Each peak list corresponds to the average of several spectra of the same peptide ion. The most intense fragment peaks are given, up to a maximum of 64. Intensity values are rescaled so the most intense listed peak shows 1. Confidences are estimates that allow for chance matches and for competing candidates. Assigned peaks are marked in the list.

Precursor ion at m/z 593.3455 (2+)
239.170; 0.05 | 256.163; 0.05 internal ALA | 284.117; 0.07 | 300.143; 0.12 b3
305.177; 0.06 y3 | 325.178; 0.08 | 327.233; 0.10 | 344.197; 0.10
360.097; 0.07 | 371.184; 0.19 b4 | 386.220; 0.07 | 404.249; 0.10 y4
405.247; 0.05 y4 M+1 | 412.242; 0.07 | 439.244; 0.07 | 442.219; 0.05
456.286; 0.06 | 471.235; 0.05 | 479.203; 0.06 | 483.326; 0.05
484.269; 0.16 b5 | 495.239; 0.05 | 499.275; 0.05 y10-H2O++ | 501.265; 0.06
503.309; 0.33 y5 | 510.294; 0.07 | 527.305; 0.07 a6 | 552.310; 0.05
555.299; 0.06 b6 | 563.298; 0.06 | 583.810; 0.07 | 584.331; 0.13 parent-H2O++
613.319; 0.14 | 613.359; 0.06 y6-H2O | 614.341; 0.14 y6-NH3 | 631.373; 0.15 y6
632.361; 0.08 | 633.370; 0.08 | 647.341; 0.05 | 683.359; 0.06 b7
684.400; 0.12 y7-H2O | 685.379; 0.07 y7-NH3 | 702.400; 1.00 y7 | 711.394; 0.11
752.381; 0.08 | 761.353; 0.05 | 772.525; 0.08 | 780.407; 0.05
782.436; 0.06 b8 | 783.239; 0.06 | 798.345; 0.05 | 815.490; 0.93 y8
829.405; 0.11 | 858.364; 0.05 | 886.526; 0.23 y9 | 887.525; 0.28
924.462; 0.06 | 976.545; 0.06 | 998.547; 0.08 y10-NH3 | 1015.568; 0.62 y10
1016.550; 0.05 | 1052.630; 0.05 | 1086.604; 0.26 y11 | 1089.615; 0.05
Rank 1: VAEALAQVVSAK (99%)
Calculated monoisotopic mass: 1184.6765 Da | Intensity explained: 64%

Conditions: Taxonomy: Zea mays. Fragmentation by CID.